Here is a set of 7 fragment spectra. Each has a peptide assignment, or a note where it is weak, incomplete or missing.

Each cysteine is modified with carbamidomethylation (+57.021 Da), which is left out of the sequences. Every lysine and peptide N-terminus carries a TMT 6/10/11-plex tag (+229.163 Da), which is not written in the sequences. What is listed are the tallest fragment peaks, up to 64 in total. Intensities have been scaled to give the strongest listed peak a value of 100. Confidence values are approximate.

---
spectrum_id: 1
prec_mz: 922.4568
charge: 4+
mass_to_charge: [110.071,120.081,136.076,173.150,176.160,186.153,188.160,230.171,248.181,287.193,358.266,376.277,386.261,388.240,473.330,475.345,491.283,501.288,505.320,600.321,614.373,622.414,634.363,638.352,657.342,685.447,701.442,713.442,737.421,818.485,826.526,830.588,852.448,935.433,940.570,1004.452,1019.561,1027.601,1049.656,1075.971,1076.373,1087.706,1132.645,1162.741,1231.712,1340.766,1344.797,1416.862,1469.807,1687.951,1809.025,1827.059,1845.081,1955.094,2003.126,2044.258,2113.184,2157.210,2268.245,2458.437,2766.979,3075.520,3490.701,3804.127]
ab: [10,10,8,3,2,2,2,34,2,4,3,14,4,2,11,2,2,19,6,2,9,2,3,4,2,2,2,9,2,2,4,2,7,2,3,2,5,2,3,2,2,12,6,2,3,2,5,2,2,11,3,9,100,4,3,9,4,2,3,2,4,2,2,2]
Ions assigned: {"y1+ +K": 376.28, "y5+": 1049.66, "y6+ +I": 1162.74, "b2+ +AS": 388.24, "b4+ +PD": 600.32, "b5+ +G": 657.34, "b7+ +YD": 935.43, "y1-H2O+": 358.27, "imm(F)": 120.08, "imm(Y)": 136.08, "intact tag": 230.17}
Best match: ASPDGYDCYFDNVGGEFSNTVIGQMKK
ID confidence: very likely
Protein match: Prostaglandin reductase 1 (PTGR1, Q14914)

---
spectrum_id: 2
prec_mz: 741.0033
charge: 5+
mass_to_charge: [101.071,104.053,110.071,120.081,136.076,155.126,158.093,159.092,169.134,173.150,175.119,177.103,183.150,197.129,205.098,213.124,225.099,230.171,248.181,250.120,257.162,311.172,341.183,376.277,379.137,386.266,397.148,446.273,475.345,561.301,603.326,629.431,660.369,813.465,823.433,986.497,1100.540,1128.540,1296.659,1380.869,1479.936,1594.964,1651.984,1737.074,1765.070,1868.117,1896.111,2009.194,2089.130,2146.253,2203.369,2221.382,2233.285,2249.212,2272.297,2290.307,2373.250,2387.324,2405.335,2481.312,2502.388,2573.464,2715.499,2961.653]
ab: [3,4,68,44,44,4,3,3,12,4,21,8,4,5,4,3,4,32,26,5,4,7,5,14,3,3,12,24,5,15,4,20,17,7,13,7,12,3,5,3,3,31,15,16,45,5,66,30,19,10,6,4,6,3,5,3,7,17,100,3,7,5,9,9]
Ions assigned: {"y1+ +R": 175.12, "y4+ +TAV": 446.27, "y5+ +D": 561.30, "y6+ +V": 660.37, "y7+ +Y": 823.43, "y8+ +Y": 986.50, "y9+ +N": 1100.54, "y11+ +PV": 1296.66, "b6+": 1380.87, "b7+ +V": 1479.94, "b8+ +D": 1594.96, "b9+ +G": 1651.98, "b10+ +L": 1765.07, "b11+ +M": 1896.11, "b12+ +I": 2009.19, "b13+ +H": 2146.25, "b14+ +S": 2233.29, "b15+ +G": 2290.31, "b16+ +D": 2405.34, "b17+ +P": 2502.39, "b19+ +VN": 2715.50, "y1-NH3+": 158.09, "y2-NH3+": 257.16, "b15-H2O+": 2272.30, "b16-H2O+": 2387.32, "a10+": 1737.07, "a11+": 1868.12, "PV-CO internal": 169.13, "PV internal": 197.13, "HS internal": 225.10, "PVN internal": 311.17, "HSGD internal": 397.15, "imm(M)": 104.05, "imm(H)": 110.07, "imm(F)": 120.08, "imm(Y)": 136.08, "intact tag": 230.17}
Best match: AKSMKFVDGLMIHSGDPVNYYVDTAVR
ID confidence: near certain
Protein match: Small ribosomal subunit protein uS3 (RPS3, P23396)

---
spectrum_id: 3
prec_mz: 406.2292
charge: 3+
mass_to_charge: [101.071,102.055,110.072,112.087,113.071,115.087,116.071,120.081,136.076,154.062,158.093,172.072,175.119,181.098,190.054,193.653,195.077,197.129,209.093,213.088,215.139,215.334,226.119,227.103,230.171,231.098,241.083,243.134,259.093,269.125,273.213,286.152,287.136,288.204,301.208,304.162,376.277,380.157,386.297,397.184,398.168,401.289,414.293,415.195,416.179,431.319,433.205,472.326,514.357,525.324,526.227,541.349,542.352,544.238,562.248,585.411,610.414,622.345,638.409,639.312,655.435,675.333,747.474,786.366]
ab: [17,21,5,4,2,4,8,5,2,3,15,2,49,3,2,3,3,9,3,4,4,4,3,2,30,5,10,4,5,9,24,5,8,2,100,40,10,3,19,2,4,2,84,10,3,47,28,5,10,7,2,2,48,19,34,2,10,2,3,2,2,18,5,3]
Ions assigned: {"y1+ +R": 175.12, "y2+ +E": 304.16, "y3+ +E": 433.21, "y4+ +E": 562.25, "y5+ +L": 675.33, "b1+ +A": 301.21, "b2+ +L": 414.29, "b3+ +Q": 542.35, "b4+ +L": 655.44, "y1-NH3+": 158.09, "y2-H2O+": 286.15, "y2-NH3+": 287.14, "y3-H2O+": 415.20, "y3-NH3+": 416.18, "y4-H2O+": 544.24, "y6-NH3+": 786.37, "b3-NH3+": 525.32, "b4-NH3+": 638.41, "a1+": 273.21, "a2+": 386.30, "a3+": 514.36, "LE-CO internal": 215.14, "EE-CO internal": 231.10, "EE-H2O internal": 241.08, "LE internal": 243.13, "EE internal": 259.09, "imm(Q)": 101.07, "imm(E)": 102.06, "imm(R-NH3)": 112.09, "intact tag": 230.17}
Best match: ALQLEEER
ID confidence: near certain
Protein match: Ezrin (EZR, P15311)

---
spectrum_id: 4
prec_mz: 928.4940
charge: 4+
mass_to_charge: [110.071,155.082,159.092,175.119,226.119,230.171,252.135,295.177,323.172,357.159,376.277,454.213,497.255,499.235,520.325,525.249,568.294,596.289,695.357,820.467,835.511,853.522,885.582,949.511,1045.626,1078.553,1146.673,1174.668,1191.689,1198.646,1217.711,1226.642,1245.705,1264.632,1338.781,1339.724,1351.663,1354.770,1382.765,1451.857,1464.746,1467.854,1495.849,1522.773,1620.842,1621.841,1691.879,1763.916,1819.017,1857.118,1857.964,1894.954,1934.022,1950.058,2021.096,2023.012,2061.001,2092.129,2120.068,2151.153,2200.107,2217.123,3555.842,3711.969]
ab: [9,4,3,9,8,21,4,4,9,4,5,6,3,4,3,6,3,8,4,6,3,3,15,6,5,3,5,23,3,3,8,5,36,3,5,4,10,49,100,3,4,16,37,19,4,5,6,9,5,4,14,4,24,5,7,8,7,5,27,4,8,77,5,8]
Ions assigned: {"y1+ +R": 175.12, "y4+ +CKQ": 820.47, "y5+ +E": 949.51, "y6+ +E": 1078.55, "y7+ +W": 1264.63, "y8+ +S": 1351.66, "y9+ +L": 1464.75, "y11+ +VG": 1620.84, "y12+ +A": 1691.88, "b5+": 1045.63, "b6+ +E": 1174.67, "b7+ +A": 1245.71, "b8+ +H": 1382.77, "b9+ +L": 1495.85, "a6+": 1146.67, "a7+": 1217.71, "a8+": 1354.77, "a9+": 1467.85, "PGA internal": 226.12, "PPG internal": 252.14, "PPGA internal": 323.17, "PGAM internal": 357.16, "PPGAM internal": 454.21, "PGAMAA internal": 499.24, "PPGAMA internal": 525.25, "imm(H)": 110.07, "imm(W)": 159.09, "intact tag": 230.17, "y11+ iso1": 1621.84}
Best match: GQCIKEAHLPPGAMAAVGLSWEECKQR
ID confidence: near certain
Protein match: Fatty acid synthase (FASN, P49327)

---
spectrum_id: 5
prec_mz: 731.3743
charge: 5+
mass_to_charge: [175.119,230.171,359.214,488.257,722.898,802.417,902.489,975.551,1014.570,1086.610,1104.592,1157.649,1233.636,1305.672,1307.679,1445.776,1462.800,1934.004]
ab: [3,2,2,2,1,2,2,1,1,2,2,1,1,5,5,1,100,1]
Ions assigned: {"y1+ +R": 175.12, "b11+": 1934.00, "intact tag": 230.17}
Best match: KEHPDRFIECYIAEQNMVSIAVGCATR
ID confidence: toss-up

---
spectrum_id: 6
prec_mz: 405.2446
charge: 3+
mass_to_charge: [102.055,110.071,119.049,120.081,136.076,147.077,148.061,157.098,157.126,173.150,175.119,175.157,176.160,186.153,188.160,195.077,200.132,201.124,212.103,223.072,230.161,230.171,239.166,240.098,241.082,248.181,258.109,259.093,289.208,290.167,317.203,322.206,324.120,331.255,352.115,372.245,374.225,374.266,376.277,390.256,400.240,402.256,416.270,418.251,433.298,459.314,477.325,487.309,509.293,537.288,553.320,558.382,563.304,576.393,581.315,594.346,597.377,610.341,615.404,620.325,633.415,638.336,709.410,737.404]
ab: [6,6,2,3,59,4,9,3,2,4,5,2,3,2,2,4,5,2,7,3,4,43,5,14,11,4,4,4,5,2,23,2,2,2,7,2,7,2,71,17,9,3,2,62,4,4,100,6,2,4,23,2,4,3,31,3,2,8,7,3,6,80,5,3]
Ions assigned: {"y1+ +K": 376.28, "y2+ +T": 477.33, "y2++": 239.17, "y3+ +V": 576.39, "y4+ +G": 633.42, "b1+ +S": 317.20, "b2+ +T": 418.25, "b3+ +Y": 581.32, "b4+ +G": 638.34, "b5+ +V": 737.40, "y2-H2O+": 459.31, "y2-H2O++": 230.16, "y3-H2O+": 558.38, "y4-H2O+": 615.40, "b2-H2O+": 400.24, "b3-H2O+": 563.30, "b4-H2O+": 620.33, "a1+": 289.21, "a2+": 390.26, "a3+": 553.32, "a4+": 610.34, "a5+": 709.41, "GV internal": 157.10, "VT internal": 201.12, "imm(Y)": 136.08, "intact tag": 230.17}
Best match: STYGVTK
ID confidence: near certain
Protein match: Heterogeneous nuclear ribonucleoprotein U-like protein 2 (HNRNPUL2, Q1KMD3)

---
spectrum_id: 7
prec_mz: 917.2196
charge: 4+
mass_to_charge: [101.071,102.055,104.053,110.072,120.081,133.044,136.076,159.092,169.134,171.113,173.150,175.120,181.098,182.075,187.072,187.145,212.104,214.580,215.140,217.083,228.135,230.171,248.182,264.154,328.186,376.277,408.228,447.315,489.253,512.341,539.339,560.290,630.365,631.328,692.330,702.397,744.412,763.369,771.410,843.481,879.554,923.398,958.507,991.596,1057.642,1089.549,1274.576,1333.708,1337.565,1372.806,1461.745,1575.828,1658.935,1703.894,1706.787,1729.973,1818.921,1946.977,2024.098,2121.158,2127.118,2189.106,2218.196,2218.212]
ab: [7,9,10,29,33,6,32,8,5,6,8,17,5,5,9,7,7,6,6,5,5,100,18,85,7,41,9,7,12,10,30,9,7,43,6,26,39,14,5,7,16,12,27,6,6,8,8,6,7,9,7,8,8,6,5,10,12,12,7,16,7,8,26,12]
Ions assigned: {"y1+ +K": 376.28, "y2+ +A": 447.32, "y6+": 879.55, "b3+ +WM(+15.99)E": 692.33, "b4+ +A": 763.37, "b5+ +C": 923.40, "b9+": 1337.57, "imm(E)": 102.06, "imm(M)": 104.05, "imm(C(cam))": 133.04, "imm(Y)": 136.08, "imm(W)": 159.09, "intact tag": 230.17}
Best match: WM(+15.99)EACLGEDLPPTTELEEGLRNGVYLAK
ID confidence: very likely
Protein match: Ras GTPase-activating-like protein IQGAP1 (IQGAP1, P46940)

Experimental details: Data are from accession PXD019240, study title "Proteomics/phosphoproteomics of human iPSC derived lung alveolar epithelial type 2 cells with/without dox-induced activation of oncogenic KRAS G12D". Sample organism: Homo sapiens. Proteins were digested with trypsin. The spectra were recorded on Q Exactive HF-X. The software merged each recognised isotope cluster into one peak at charge 1.